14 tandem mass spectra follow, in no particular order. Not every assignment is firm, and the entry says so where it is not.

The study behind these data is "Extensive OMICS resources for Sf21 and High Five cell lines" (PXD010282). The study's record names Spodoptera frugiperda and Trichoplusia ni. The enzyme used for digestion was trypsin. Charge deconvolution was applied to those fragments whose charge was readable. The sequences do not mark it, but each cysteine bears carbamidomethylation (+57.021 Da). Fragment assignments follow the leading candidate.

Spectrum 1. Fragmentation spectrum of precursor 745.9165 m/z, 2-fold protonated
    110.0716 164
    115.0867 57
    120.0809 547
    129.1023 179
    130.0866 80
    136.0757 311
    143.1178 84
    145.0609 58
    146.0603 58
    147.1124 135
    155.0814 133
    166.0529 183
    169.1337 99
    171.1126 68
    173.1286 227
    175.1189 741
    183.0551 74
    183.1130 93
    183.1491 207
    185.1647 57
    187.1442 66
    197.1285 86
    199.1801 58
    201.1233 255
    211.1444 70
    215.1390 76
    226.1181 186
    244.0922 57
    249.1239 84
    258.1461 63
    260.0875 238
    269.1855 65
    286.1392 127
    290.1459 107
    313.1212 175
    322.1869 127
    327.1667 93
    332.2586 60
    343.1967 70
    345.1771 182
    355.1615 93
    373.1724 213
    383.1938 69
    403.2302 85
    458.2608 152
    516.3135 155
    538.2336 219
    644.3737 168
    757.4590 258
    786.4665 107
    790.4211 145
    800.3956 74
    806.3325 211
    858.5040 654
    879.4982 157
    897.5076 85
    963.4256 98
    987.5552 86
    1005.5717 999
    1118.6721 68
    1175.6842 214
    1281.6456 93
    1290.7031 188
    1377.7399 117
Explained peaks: no assignments
Likeliest peptide: not identified

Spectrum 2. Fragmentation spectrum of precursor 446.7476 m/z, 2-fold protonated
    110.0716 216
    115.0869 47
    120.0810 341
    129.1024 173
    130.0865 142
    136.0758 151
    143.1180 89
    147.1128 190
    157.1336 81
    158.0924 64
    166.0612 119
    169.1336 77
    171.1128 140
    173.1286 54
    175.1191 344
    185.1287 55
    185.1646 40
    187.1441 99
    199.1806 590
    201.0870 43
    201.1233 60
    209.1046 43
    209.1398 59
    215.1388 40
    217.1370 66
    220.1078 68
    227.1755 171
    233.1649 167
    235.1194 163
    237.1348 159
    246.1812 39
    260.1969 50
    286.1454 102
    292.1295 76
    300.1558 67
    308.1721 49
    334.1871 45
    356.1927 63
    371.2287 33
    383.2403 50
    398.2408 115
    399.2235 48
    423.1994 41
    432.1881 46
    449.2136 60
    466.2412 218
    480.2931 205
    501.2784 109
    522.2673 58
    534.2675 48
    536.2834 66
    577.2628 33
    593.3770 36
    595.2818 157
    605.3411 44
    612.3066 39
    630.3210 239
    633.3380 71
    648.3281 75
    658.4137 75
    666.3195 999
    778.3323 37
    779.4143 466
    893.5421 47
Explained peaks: {"y1": 175.1191, "y3": 466.2412, "y4": 595.2818, "y5": 666.3195, "b2": 227.1755, "y1-NH3": 158.0924, "y3-NH3": 449.2136, "a2": 199.1806, "int(LA-CO)": 157.1336, "int(LA)": 185.1287, "int(AE)": 201.0870, "int(YQ)": 292.1295, "imm. Y": 136.0758}
Likeliest peptide: ILAEYQR
ID confidence: strong

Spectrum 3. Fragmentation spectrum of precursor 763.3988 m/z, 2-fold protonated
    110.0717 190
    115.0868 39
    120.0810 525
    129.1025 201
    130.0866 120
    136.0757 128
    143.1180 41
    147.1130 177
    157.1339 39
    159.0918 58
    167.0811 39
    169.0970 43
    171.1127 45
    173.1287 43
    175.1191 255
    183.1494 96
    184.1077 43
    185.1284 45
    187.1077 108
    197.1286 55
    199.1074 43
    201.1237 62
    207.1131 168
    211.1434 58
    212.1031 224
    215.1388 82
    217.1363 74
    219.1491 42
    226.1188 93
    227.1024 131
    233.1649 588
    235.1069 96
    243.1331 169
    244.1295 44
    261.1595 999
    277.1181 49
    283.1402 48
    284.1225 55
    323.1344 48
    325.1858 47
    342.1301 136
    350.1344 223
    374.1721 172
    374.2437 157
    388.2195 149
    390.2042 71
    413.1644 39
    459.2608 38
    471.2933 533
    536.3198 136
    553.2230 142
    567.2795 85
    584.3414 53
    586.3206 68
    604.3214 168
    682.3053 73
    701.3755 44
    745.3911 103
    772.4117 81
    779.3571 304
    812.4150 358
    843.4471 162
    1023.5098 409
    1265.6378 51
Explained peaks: no assignments
Likeliest peptide: not identified

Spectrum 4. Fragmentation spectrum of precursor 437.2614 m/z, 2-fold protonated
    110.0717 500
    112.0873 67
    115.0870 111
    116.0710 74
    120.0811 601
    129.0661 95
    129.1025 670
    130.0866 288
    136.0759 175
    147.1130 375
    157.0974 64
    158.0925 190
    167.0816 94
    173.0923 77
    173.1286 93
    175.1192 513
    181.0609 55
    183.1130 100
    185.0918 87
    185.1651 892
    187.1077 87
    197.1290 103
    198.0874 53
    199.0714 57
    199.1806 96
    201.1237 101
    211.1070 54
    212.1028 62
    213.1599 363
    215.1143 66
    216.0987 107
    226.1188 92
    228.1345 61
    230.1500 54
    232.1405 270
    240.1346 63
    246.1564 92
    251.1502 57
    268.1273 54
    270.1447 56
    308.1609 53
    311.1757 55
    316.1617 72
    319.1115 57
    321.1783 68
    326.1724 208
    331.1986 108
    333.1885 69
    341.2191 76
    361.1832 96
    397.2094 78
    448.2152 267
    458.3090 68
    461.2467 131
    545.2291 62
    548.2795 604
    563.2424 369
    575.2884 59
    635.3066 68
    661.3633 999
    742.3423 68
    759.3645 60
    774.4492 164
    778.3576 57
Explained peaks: {"y1": 175.1192, "y2": 246.1564, "y3": 333.1885, "y4": 461.2467, "y5": 548.2795, "y6": 661.3633, "y7": 774.4492, "b2": 213.1599, "y1-NH3": 158.0925, "y3-NH3": 316.1617, "a2": 185.1651, "imm. R-NH3": 112.0873}
Likeliest peptide: VLLSQSAR
ID confidence: very strong

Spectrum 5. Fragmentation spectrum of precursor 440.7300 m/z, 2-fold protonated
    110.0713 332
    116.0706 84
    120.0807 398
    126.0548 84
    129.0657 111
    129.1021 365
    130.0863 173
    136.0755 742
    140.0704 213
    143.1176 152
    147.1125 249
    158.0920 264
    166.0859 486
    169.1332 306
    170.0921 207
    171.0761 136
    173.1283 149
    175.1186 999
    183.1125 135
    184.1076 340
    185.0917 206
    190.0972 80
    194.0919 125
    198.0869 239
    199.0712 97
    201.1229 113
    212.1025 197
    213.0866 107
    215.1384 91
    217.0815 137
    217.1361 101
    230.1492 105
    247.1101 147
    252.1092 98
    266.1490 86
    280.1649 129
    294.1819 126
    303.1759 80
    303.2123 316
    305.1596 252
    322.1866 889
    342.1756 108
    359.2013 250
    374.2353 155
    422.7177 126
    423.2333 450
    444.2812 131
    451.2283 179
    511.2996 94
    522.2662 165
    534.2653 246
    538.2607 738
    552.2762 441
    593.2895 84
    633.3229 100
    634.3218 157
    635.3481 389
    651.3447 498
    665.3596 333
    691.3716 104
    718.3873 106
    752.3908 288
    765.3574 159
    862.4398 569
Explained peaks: {"y1": 175.1186, "y2": 322.1866, "y3": 451.2283, "y4": 538.2607, "y5": 651.3447, "y6": 752.3908, "y1-NH3": 158.0920, "y2-NH3": 305.1596, "y5-NH3": 634.3218, "b2-H2O": 212.1025, "b2-NH3": 213.0866, "imm. F": 120.0807}
Likeliest peptide: QTLSEFR
ID confidence: very strong

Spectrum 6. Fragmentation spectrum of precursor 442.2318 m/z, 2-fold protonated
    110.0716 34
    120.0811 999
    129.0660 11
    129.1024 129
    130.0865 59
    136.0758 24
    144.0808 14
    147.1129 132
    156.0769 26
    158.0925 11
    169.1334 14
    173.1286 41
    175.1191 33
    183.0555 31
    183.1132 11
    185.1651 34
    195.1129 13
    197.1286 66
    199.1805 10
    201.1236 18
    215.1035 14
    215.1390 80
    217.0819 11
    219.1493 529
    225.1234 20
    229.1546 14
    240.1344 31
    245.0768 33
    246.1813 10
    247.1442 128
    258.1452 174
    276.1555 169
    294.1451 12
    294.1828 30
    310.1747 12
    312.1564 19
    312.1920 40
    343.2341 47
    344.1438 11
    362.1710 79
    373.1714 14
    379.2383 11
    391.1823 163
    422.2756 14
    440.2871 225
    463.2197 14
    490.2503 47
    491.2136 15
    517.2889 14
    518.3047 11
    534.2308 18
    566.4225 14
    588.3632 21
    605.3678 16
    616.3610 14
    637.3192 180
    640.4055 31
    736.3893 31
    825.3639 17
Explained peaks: {"y1": 147.1129, "y2": 276.1555, "y3": 391.1823, "y4": 490.2503, "y5": 637.3192, "y6": 736.3893, "b2": 247.1442, "y1-H2O": 129.1024, "y1-NH3": 130.0865, "y2-H2O": 258.1452, "y3-H2O": 373.1714, "a2": 219.1493, "int(VD)": 215.1035, "int(DE-CO)": 217.0819, "int(DE)": 245.0768, "int(VDE)": 344.1438, "int(FVD)": 362.1710, "int(FVDE)": 491.2136, "imm. F": 120.0811}
Likeliest peptide: FVFVDEK
ID confidence: very strong

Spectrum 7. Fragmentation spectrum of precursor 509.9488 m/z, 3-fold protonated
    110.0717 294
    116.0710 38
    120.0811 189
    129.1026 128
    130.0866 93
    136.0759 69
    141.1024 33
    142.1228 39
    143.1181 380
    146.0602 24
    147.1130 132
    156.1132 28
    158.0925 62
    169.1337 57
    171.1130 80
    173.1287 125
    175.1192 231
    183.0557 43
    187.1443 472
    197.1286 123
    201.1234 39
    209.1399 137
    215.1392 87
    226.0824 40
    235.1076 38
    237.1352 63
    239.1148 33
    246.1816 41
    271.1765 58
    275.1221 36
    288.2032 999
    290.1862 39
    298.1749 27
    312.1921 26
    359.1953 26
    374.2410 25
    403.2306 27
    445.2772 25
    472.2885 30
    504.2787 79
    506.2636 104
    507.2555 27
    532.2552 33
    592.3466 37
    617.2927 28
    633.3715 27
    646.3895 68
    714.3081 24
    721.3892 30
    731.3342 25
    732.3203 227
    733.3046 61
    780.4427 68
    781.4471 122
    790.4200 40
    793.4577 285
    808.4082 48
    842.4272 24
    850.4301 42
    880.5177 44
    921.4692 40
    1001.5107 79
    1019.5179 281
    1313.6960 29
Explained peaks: {"y1": 147.1130, "y2": 246.1816, "y6": 790.4200, "y11": 1313.6960, "b2": 215.1392, "y1-H2O": 129.1026, "y1-NH3": 130.0866, "b2-H2O": 197.1286, "a2": 187.1443, "p-NH3^3": 504.2787, "imm. H": 110.0717, "imm. F": 120.0811, "imm. Y": 136.0759}
Likeliest peptide: TILTTAHHFPYVK
ID confidence: weak

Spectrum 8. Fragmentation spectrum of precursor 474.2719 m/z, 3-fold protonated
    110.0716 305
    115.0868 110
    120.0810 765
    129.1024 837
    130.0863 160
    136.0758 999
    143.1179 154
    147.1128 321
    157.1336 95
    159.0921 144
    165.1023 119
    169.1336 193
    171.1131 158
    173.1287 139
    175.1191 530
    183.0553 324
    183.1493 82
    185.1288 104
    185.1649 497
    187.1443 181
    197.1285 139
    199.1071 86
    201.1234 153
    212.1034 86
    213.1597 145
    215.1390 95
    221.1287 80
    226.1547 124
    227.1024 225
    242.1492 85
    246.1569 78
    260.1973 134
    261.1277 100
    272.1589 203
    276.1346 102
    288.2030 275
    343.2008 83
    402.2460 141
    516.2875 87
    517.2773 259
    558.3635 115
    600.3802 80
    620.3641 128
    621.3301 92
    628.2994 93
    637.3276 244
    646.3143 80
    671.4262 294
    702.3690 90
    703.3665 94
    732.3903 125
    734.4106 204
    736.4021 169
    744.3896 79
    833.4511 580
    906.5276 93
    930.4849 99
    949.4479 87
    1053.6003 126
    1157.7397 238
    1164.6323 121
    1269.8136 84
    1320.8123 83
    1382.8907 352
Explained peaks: {"y1": 147.1128, "y2": 260.1973, "y3^2": 187.1443, "b2^2": 129.1024, "y1-NH3": 130.0863}
Likeliest peptide: KKMAAIGSM[Oxidation]NLLK
ID confidence: very weak
Alternative assignments: KKM[Oxidation]AAIGSMNLLK, very weak

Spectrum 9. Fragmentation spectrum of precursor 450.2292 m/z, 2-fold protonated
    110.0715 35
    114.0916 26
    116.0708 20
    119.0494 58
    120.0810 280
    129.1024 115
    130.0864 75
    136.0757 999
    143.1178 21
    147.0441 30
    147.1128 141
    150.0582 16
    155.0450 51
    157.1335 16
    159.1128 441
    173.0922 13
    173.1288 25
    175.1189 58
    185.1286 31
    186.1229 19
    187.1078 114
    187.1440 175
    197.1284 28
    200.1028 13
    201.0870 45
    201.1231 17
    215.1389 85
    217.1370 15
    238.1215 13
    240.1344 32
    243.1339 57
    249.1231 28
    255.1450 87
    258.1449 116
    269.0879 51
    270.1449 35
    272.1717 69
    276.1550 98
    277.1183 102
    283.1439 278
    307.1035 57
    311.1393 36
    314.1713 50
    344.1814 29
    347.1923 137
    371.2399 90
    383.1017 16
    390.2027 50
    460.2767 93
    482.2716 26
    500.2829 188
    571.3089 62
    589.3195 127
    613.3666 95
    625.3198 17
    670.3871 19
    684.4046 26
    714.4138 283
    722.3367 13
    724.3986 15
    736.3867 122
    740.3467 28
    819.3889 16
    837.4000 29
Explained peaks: {"y1": 147.1128, "y2": 276.1550, "y3": 347.1923, "y4": 460.2767, "y5": 589.3195, "y6": 736.3867, "b2": 311.1393, "y1-H2O": 129.1024, "y1-NH3": 130.0864, "y2-H2O": 258.1449, "y5-H2O": 571.3089, "a2": 283.1439, "int(LA-CO)": 157.1335, "int(AE-CO)": 173.0922, "int(LA)": 185.1286, "int(AE)": 201.0870, "int(EL-CO)": 215.1389, "int(EL)": 243.1339, "int(FE-CO)": 249.1231, "int(FE)": 277.1183, "int(ELA)": 314.1713, "int(FEL)": 390.2027, "imm. F": 120.0810, "imm. Y": 136.0757}
Likeliest peptide: YFELAEK
ID confidence: strong

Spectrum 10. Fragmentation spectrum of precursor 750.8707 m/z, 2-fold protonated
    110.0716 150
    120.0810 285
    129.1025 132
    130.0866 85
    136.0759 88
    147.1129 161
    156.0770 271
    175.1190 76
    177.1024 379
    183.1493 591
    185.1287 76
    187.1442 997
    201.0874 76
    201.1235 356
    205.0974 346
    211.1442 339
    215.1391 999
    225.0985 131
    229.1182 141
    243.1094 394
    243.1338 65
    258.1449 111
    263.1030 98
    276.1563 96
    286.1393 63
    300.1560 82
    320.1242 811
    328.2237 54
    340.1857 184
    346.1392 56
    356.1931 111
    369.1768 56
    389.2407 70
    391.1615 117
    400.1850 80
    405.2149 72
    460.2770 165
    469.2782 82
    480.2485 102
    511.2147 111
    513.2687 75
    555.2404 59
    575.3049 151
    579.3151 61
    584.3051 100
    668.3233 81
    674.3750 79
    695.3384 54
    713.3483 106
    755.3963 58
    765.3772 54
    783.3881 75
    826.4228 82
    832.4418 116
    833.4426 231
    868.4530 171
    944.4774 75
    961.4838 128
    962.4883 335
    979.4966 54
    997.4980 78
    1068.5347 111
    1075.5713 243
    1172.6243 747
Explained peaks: no assignments
Likeliest peptide: no reliable match

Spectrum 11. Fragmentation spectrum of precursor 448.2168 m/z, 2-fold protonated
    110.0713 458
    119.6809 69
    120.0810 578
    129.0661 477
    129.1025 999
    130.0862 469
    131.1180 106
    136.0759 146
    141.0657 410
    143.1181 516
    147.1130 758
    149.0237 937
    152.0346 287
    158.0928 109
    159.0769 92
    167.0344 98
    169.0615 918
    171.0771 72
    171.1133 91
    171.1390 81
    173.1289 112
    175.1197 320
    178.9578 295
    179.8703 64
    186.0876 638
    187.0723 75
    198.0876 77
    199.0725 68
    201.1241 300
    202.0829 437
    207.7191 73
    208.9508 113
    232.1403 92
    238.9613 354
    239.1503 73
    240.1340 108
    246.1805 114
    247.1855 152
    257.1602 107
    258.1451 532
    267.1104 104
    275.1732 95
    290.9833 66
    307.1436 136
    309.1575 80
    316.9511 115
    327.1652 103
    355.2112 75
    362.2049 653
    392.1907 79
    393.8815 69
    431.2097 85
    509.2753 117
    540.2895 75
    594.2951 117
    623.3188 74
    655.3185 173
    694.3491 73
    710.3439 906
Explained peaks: {"y1": 147.1130, "y2": 275.1732, "y3": 362.2049, "y4": 509.2753, "y5": 623.3188, "y6": 710.3439, "b2": 186.0876, "y1-H2O": 129.1025, "y1-NH3": 130.0862, "y2-H2O": 257.1602, "y2-NH3": 258.1451, "b2-NH3": 169.0615, "a2": 158.0928, "imm. F": 120.0810}
Likeliest peptide: GQSNFSQK
ID confidence: very strong

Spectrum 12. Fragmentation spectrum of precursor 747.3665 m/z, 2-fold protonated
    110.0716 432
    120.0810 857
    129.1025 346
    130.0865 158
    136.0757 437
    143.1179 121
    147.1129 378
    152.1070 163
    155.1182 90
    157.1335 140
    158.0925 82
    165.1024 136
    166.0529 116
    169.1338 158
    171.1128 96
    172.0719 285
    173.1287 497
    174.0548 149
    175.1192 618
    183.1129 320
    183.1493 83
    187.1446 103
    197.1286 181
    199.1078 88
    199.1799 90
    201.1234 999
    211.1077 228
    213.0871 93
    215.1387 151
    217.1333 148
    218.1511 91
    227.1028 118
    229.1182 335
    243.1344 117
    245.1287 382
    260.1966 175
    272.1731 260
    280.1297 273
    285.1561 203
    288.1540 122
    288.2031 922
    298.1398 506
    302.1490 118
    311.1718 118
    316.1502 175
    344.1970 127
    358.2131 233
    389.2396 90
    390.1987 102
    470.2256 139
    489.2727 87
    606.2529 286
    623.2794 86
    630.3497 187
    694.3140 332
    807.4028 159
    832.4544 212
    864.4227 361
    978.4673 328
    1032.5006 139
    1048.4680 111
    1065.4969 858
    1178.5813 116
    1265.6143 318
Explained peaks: no assignments
Likeliest peptide: unidentified

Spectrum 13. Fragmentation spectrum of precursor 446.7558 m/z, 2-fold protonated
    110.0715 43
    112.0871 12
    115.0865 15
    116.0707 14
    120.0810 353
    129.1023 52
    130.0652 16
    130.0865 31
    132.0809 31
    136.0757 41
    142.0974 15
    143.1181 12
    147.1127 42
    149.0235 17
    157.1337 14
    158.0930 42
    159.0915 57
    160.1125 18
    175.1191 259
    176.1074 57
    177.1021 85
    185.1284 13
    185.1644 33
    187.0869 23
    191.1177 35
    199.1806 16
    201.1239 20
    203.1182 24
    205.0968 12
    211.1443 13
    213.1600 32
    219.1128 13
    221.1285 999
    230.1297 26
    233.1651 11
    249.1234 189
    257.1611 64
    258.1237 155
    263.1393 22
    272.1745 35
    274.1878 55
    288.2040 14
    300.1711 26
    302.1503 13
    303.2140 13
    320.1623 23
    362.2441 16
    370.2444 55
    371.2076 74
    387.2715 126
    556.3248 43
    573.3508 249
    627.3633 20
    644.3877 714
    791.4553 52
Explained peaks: {"y1": 175.1191, "y2": 274.1878, "y3": 387.2715, "y4": 573.3508, "y5": 644.3877, "y6": 791.4553, "b2": 249.1234, "b3": 320.1623, "y1-NH3": 158.0930, "y2-NH3": 257.1611, "y3-NH3": 370.2444, "y4-NH3": 556.3248, "y5-NH3": 627.3633, "b3-H2O": 302.1503, "a2": 221.1285, "int(LV-CO)": 185.1644, "int(FA-CO)": 191.1177, "int(LV)": 213.1600, "int(FA)": 219.1128, "int(AW-CO)": 230.1297, "int(AW)": 258.1237, "int(WL-CO)": 272.1745, "int(WL)": 300.1711, "int(AWL)": 371.2076, "imm. R-NH3": 112.0871, "imm. F": 120.0810, "imm. W": 159.0915}
Likeliest peptide: TFAWLVR
ID confidence: very strong

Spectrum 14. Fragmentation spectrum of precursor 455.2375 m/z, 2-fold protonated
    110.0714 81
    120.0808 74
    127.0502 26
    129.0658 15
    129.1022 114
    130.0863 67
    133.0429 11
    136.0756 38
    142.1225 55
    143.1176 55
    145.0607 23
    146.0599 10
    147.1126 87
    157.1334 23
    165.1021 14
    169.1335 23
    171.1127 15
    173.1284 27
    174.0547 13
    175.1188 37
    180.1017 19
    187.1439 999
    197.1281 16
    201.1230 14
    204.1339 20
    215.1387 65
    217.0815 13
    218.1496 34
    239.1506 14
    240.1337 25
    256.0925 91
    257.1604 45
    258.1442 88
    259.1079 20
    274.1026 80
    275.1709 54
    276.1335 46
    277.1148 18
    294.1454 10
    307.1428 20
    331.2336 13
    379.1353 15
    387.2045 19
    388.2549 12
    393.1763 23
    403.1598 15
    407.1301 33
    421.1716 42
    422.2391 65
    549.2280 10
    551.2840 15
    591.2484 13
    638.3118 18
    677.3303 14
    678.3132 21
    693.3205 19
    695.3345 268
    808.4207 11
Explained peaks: {"y1": 147.1126, "y2": 275.1709, "y3": 422.2391, "y4": 551.2840, "y5": 638.3118, "y6": 695.3345, "y7": 808.4207, "b2": 215.1387, "y1-H2O": 129.1022, "y1-NH3": 130.0863, "y2-H2O": 257.1604, "y2-NH3": 258.1442, "y6-H2O": 677.3303, "y6-NH3": 678.3132, "b2-H2O": 197.1281, "a2": 187.1439, "int(GS-H2O)": 127.0502, "int(IG-CO)": 143.1176, "int(GS)": 145.0607, "int(IG)": 171.1127, "int(SE)": 217.0815, "int(GSE-H2O)": 256.0925, "int(GSE)": 274.1026, "int(FQ)": 276.1335, "int(GSEF)": 421.1716, "imm. F": 120.0808}
Likeliest peptide: TIGSEFQK
ID confidence: very strong